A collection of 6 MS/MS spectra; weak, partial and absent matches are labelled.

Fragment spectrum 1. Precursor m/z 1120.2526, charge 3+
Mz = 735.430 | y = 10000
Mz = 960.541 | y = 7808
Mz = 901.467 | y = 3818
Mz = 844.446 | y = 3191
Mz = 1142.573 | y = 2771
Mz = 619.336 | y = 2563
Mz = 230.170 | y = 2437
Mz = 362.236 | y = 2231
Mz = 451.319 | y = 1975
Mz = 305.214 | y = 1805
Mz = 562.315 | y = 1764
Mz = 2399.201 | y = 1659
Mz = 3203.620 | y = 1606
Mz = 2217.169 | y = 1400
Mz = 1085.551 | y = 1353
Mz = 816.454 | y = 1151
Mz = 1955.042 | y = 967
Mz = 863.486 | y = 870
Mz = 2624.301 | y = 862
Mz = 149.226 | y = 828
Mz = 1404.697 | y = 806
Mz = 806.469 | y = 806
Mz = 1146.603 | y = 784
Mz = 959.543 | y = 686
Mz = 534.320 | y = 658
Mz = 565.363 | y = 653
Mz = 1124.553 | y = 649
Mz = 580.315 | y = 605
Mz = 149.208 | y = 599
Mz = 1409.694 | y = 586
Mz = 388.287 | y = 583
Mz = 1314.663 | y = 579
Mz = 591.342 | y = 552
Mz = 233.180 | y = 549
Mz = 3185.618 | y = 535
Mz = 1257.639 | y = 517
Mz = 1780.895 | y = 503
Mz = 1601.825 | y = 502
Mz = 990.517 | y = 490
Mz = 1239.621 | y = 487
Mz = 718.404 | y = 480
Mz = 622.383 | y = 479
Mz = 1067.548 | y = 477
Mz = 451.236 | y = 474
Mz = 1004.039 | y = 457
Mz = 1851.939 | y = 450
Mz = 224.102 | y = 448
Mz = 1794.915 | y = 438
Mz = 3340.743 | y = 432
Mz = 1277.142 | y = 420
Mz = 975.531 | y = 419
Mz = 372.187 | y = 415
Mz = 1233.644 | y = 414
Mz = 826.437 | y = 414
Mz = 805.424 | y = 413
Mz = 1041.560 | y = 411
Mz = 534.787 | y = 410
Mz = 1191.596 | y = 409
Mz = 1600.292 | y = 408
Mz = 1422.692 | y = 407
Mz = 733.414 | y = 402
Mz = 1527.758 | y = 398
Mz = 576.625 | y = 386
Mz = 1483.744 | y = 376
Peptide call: [TMTpro]-GP[Oxidation]SGPQGPSGPP[Oxidation]GP[Oxidation]K[TMTpro]GNSGEPGAP[Oxidation]GNK[TMTpro] (70%)
Fragment annotation: 451.32 -> y1; 565.36 -> y2; 622.38 -> y3; 735.43 -> y4; 806.47 -> y5; 863.49 -> y6; 960.54 -> y7; 1146.60 -> y9; 1233.64 -> y10; 1404.70 -> y12; 975.53 -> y14(2+); 1004.04 -> y15(2+); 2217.17 -> y17; 362.24 -> b1; 562.32 -> b3; 619.34 -> b4; 844.45 -> b6; 901.47 -> b7; 1085.55 -> b9; 1142.57 -> b10; 1239.62 -> b11; 1409.69 -> b13; 1955.04 -> b15; 2399.20 -> b20; 1277.14 -> b22(2+); 2624.30 -> b23; 718.40 -> y4-17; 826.44 -> b6-18; 1067.55 -> b9-18; 1124.55 -> b10-18; 1191.60 -> b20-17(2+); 534.32 -> a3; 591.34 -> a4; 816.45 -> a6; 305.21 -> whole tag

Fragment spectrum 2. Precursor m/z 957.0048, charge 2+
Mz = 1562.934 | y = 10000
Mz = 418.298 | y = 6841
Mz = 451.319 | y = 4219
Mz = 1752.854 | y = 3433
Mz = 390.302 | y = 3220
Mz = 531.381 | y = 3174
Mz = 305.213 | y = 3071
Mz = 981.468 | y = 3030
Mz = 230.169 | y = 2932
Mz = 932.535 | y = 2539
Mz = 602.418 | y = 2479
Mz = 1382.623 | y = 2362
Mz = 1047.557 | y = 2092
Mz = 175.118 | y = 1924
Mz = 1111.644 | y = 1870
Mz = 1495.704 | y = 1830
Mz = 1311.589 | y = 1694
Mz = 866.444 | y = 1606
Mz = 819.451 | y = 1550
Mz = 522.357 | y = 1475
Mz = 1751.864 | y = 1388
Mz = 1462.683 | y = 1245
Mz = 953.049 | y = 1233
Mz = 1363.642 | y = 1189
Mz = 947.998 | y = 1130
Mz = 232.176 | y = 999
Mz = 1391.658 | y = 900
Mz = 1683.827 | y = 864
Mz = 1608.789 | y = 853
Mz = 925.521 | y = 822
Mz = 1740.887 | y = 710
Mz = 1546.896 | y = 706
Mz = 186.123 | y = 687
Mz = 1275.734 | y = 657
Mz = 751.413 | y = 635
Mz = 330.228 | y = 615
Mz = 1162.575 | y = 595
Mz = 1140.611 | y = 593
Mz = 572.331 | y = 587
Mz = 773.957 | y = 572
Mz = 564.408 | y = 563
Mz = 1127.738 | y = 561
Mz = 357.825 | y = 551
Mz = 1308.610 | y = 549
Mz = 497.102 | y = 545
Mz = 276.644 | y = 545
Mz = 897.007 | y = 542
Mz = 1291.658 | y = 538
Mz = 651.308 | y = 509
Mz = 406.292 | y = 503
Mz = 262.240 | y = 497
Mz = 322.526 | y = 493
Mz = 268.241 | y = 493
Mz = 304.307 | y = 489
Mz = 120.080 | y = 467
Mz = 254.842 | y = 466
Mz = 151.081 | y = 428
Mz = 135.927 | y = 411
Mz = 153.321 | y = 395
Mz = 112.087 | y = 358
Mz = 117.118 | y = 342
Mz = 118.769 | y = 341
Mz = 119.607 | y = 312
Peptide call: [+304.2071]-ILAC[+45.9877]DDLDE[-18.0106]AAK[+304.2071] (20%); else [+304.2071]-ILAC[+45.9877]DDLD[-18.0106]EAAK[+304.2071] (20%)
Fragment annotation, assuming the first: 451.32 -> y1; 522.36 -> y2; 819.45 -> y5; 932.54 -> y6; 1047.56 -> y7; 1311.59 -> y9; 1382.62 -> y10; 1495.70 -> y11; 418.30 -> b1; 531.38 -> b2; 602.42 -> b3; 751.41 -> b4; 866.44 -> b5; 981.47 -> b6; 1391.66 -> b10; 1462.68 -> b11; 390.30 -> a1; 948.00 -> p-18(2+); 305.21 -> whole tag

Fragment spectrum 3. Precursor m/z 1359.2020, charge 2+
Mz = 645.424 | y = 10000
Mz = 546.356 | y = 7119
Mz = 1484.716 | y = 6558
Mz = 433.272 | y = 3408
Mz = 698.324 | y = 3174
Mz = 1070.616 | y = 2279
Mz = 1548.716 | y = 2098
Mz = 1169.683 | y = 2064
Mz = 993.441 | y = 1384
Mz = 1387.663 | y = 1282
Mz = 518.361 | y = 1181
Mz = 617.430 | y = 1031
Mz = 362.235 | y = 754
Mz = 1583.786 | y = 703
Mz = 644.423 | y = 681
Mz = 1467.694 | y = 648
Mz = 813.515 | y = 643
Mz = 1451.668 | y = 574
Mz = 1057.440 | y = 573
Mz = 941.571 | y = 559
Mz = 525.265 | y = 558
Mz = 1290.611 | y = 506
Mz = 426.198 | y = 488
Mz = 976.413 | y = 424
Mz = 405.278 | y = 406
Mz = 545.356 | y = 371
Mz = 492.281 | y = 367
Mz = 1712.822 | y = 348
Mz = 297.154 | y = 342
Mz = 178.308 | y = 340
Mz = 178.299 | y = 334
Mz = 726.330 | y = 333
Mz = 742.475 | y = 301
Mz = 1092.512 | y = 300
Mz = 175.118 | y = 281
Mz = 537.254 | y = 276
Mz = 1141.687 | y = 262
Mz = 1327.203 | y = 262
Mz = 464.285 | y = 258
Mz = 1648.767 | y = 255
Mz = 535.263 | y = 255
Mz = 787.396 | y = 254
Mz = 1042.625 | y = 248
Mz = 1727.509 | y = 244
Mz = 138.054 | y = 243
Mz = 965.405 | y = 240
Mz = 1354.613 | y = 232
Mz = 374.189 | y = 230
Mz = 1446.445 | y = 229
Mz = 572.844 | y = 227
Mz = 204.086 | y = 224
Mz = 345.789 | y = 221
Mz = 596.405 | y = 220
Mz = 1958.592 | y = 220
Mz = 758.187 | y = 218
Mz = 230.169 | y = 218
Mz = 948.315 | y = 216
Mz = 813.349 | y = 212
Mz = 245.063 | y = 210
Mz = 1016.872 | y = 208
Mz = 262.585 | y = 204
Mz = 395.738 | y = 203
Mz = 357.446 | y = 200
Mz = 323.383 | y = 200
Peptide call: [TMTpro]-GAIVPAQEVPPPTVPM[Oxidation]DYSW[Oxidation]AR (60%); else [TMTpro]-GAIVPAQEVPPPTVP[Oxidation]MDYSW[Oxidation]AR (10%)
Fragment annotation, assuming the first: 175.12 -> y1; 535.26 -> y4; 698.32 -> y5; 813.35 -> y6; 1057.44 -> y8; 1354.61 -> y11; 1451.67 -> y12; 726.33 -> y12(2+); 1548.72 -> y13; 362.24 -> b1; 433.27 -> b2; 546.36 -> b3; 645.42 -> b4; 742.48 -> b5; 813.52 -> b6; 941.57 -> b7; 1070.62 -> b8; 1169.68 -> b9; 993.44 -> y8-64; 1092.51 -> y9-64; 1290.61 -> y11-64; 1387.66 -> y12-64; 1484.72 -> y13-64; 1583.79 -> y14-64; 1712.82 -> y15-64; 405.28 -> a2; 518.36 -> a3; 617.43 -> a4; 1042.63 -> a8; 1141.69 -> a9; 1327.20 -> p-64(2+); 297.15 -> int PAQ; 426.20 -> int PAQE; 492.28 -> int PPPTV; 525.27 -> int PAQEV

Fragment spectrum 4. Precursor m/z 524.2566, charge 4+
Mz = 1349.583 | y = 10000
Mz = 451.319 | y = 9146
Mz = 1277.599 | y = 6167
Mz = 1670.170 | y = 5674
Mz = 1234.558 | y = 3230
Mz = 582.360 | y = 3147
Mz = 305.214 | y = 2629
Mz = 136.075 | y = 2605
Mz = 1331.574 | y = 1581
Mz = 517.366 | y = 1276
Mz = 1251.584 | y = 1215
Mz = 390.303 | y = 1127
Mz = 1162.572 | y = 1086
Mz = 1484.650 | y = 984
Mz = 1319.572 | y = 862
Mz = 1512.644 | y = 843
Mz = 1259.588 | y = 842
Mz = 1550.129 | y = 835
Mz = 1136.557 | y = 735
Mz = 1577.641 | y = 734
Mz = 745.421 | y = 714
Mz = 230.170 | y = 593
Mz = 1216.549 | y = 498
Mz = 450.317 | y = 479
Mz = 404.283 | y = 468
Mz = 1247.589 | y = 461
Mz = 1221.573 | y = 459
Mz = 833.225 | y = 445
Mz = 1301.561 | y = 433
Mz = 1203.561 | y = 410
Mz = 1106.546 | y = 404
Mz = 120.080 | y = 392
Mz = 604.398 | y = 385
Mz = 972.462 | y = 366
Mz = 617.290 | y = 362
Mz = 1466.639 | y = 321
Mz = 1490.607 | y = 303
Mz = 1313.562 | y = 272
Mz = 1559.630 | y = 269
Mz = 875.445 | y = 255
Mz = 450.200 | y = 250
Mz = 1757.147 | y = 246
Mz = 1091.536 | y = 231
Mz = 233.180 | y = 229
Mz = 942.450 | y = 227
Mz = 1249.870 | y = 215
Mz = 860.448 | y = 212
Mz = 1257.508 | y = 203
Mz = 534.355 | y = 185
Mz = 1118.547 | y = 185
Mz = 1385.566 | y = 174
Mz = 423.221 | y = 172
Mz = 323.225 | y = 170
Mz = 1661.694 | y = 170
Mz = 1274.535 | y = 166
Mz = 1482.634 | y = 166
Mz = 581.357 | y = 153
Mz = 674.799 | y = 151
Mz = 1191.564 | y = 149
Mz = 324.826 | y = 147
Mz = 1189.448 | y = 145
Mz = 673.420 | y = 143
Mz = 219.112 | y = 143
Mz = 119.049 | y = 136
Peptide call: [TMTpro]-LVSSENFDDYMK[TMTpro] with a calcium ion in place of two protons (+37.947 Da); the site is not settled (90%)
Fragment annotation: 451.32 -> y1; 582.36 -> y2; 745.42 -> y3; 860.45 -> y4; 1274.54 -> y7; 1490.61 -> y9; 1577.64 -> y10; 517.37 -> b2; 604.40 -> b3; 1234.56 -> b8; 1349.58 -> b9; 1512.64 -> b10; 1257.51 -> y7-17; 1385.57 -> y8-18; 1559.63 -> y10-18; 673.42 -> b4-18; 1216.55 -> b8-18; 1331.57 -> b9-18; 390.30 -> a1; 1484.65 -> a10; 120.08 -> F immonium; 136.08 -> Y immonium; 305.21 -> whole tag

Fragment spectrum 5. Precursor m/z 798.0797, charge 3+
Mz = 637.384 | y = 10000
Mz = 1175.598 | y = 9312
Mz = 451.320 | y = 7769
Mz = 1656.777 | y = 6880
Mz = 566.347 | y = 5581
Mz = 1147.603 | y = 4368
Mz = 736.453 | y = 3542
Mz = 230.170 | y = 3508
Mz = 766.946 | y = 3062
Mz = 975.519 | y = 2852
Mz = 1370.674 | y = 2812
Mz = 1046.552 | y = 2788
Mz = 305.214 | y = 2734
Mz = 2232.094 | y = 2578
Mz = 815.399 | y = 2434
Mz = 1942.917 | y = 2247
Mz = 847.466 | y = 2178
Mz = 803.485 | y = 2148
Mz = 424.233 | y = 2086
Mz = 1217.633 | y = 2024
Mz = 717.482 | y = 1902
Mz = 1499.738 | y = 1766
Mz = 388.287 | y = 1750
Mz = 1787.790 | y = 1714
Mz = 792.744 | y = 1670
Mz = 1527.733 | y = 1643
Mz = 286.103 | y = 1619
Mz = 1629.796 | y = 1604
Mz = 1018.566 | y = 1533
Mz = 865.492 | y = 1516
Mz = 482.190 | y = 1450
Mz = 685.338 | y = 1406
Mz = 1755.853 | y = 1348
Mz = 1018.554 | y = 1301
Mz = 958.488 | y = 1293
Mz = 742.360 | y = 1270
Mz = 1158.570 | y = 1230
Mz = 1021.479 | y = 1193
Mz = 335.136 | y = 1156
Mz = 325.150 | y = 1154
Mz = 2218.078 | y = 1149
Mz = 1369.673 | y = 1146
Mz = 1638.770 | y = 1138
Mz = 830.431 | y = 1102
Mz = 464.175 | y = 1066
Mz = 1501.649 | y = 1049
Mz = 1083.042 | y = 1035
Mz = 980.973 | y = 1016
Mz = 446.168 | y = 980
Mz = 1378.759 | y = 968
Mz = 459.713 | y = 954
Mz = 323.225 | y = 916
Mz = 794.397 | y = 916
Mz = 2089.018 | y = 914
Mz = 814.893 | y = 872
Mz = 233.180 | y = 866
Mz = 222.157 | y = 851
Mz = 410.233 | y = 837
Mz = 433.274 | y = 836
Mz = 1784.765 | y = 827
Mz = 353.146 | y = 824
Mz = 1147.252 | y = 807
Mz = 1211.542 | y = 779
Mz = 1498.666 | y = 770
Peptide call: [TMTpro]-QREEQAEPD[Dehydrated]GTEVADK[TMTpro] (85%)
Modified residues: a TMTpro tag on the N-terminus, dehydration on D9 and a TMTpro tag on K16; Calculated monoisotopic mass: 2391.2163 Da; Precursor error: +0.4 ppm; Backbone bonds with an ion: 11 of 15; Residues the ladder does not order: R2-E4, P8-D9, G10-T11
Fragment annotation: 451.32 -> y1; 566.35 -> y2; 637.38 -> y3; 736.45 -> y4; 865.49 -> y5; 1217.63 -> y9; 433.27 -> b1; 847.47 -> b4; 424.23 -> b4(2+); 975.52 -> b5; 1046.55 -> b6; 1175.60 -> b7; 1369.67 -> b9; 685.34 -> b9(2+); 1527.73 -> b11; 1656.78 -> b12; 1755.85 -> b13; 1942.92 -> y15-17; 830.43 -> b4-17; 958.49 -> b5-17; 1158.57 -> b7-17; 1638.77 -> b12-18; 1018.57 -> a6; 1147.60 -> a7; 1499.74 -> a11; 353.15 -> int PD[Dehydrated]GT; 482.19 -> int PD[Dehydrated]GTE; 305.21 -> whole tag

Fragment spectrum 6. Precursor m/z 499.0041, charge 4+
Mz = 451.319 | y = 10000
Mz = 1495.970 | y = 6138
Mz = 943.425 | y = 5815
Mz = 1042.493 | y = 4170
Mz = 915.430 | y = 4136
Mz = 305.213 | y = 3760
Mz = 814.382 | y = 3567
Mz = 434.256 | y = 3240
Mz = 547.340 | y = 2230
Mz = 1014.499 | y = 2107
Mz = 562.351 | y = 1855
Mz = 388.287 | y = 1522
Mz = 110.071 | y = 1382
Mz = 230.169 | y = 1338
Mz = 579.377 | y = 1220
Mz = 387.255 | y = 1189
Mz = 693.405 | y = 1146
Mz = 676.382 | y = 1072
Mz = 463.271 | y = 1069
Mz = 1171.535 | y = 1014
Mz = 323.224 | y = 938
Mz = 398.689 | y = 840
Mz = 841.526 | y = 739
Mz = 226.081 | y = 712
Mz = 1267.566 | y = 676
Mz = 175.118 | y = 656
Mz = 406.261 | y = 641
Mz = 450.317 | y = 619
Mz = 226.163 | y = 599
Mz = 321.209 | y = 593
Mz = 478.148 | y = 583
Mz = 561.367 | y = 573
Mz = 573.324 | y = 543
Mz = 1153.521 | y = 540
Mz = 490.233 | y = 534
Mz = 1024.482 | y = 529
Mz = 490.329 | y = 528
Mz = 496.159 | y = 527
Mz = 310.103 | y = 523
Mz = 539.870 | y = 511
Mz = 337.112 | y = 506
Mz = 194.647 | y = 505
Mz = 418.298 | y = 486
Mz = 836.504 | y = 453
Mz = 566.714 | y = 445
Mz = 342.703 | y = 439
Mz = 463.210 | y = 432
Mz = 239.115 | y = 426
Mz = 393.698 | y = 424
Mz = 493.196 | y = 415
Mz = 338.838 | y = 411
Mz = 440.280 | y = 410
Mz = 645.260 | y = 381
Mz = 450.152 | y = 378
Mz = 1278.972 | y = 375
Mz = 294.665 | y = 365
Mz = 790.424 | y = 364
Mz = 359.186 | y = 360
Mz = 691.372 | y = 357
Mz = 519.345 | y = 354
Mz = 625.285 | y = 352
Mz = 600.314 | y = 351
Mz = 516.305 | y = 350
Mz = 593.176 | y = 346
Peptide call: [TMTpro]-ELENEVENEQK[TMTpro], carrying an aluminium ion in place of three protons (+23.958 Da) at an undetermined site (90%)
Fragment annotation: 451.32 -> y1; 226.16 -> y1(2+); 579.38 -> y2; 434.26 -> b1; 547.34 -> b2; 676.38 -> b3; 790.42 -> b4; 943.43 -> b5; 1042.49 -> b6; 1171.54 -> b7; 561.37 -> y2-18; 562.35 -> y2-17; 1024.48 -> b6-18; 1153.52 -> b7-18; 1267.57 -> b8-18; 406.26 -> a1; 519.35 -> a2; 915.43 -> a5; 1014.50 -> a6; 496.16 -> int ENE[Cation:Al]V; 305.21 -> whole tag

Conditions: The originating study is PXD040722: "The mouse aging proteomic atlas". Source organism: Mus musculus. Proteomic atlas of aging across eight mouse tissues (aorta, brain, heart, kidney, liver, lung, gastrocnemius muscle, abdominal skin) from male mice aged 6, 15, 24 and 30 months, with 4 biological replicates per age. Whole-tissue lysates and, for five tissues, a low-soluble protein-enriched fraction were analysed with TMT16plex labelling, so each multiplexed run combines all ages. enzyme=trypsin. MS used: Orbitrap Fusion Lumos.